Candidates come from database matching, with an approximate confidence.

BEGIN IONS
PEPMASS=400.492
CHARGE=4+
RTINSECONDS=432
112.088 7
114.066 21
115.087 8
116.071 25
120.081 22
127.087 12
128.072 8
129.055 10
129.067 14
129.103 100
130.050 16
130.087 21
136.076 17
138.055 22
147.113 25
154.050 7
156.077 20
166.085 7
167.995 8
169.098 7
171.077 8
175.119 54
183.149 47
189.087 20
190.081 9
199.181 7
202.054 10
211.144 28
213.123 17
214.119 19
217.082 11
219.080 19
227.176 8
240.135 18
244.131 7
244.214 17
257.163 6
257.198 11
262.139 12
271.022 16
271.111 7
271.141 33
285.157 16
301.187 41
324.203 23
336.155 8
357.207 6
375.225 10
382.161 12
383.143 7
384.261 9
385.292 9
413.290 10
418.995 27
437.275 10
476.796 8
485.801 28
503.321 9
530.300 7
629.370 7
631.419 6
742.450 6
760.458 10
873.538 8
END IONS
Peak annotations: 129.103 y1-18, 130.087 y1-17, 147.113 y1, 189.087 a2, 211.144 y5^3, 217.082 b2, 244.131 y2-18, 262.139 y2, 324.203 y8^3, 375.225 y3, 413.290 internal KKGV, 437.275 y7^2, 476.796 y8-18^2, 485.801 y8^2, 503.321 y4, 530.300 b5, 629.370 b6, 631.419 y5, 742.450 y6-18, 760.458 y6, 873.538 y7
Rank 1: SEKKGVPLEKKLDK
Estimated probability: 0.99
Modifications: none
Formula: C71H127N19O22
Calculated mass: 1597.9403 Da
Cleavages seen: 10 of 13
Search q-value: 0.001
Residues whose order the peaks leave open: S1-E2, K3-G5

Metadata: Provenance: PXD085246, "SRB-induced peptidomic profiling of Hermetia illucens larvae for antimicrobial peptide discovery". Sample from Hermetia illucens. No protease step here; the peptides were measured undigested. Spectra were recorded on Q Exactive HF-X using HCD fragmentation.